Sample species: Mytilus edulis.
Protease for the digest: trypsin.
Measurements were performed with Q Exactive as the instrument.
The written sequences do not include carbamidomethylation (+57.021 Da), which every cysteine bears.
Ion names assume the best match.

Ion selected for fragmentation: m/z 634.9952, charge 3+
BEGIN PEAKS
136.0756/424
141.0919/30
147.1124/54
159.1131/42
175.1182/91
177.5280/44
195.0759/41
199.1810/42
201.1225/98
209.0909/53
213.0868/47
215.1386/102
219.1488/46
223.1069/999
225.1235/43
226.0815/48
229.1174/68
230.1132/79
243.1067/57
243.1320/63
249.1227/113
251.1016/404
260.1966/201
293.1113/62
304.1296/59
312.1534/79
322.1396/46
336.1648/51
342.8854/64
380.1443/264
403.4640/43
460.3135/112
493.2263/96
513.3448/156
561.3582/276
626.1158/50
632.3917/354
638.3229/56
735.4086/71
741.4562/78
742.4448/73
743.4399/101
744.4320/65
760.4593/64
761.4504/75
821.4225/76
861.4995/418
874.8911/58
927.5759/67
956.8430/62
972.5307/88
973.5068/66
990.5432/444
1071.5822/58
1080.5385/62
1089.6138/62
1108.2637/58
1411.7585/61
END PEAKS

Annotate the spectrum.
{"y1": 147.11, "y2": 260.20, "y4": 460.31, "y5": 561.36, "y6": 632.39, "y7": 760.46, "y8": 861.50, "y9": 990.54, "y10": 1089.61, "b2": 251.10, "b3": 380.14, "b4": 493.23, "y7-H2O": 742.44, "y9-H2O": 972.53, "y9-NH3": 973.51, "a2": 223.11, "internal IS": 201.12, "internal EI-CO": 215.14, "internal EI-H2O": 225.12, "internal VE": 229.12, "internal TQ": 230.11, "internal EI": 243.13, "internal YE": 293.11, "internal SSF-H2O": 304.13, "internal SSF": 322.14, "imm. Y": 136.08}

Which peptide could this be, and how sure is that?
- SYEISSFVETQATSLLK - very strong